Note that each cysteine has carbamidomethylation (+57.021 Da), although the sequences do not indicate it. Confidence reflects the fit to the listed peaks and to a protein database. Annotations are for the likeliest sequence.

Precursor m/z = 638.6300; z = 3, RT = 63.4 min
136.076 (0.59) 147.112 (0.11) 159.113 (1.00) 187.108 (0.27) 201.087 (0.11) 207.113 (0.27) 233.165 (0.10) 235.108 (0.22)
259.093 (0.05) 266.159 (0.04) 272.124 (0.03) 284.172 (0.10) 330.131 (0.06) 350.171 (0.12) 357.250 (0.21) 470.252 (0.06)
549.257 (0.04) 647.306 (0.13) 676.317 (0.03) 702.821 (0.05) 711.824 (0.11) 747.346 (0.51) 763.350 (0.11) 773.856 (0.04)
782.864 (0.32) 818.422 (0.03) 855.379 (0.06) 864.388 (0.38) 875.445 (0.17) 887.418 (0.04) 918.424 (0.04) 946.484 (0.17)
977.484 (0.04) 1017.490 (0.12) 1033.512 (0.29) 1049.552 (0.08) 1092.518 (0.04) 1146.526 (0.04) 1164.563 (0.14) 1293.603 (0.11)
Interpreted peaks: 147.112 [y1+], 284.172 [y2+], 470.252 [y3+], 818.422 [y6+], 875.445 [y7+], 946.484 [y8+], 1033.512 [y9+], 1164.563 [y10+], 1293.603 [y11+], 647.306 [y11++], 711.824 [y12++], 747.346 [y13++], 782.864 [y14++], 864.388 [y15++], 187.108 [b2+], 350.171 [b3+], 266.159 [y2-H2O+], 702.821 [y12-H2O++], 773.856 [y14-H2O++], 855.379 [y15-H2O++], 159.113 [a2+], 201.087 [int AE], 207.113 [int YA-CO], 235.108 [int YA], 259.093 [int EE], 272.124 [int AAE], 330.131 [int AEE], 136.076 [imm(Y)]
Candidate sequences: {"SVYAAEEMSAGGYKWHK": "99%"}
Cleavages seen: 13 of 16 | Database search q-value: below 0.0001 | Protein match: Cysteine-rich protein 1 (mlp-1, Q9GP96) | Position in protein: 17-33 | Order not shown by the fragments: S1-V2, G12-K14

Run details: Biological source: Caenorhabditis elegans. Sample details: material: whole worms; extract: tryptic digest of worm lysate. The protein sample was treated with trypsin for digestion. Mass spectrometer: Q Exactive.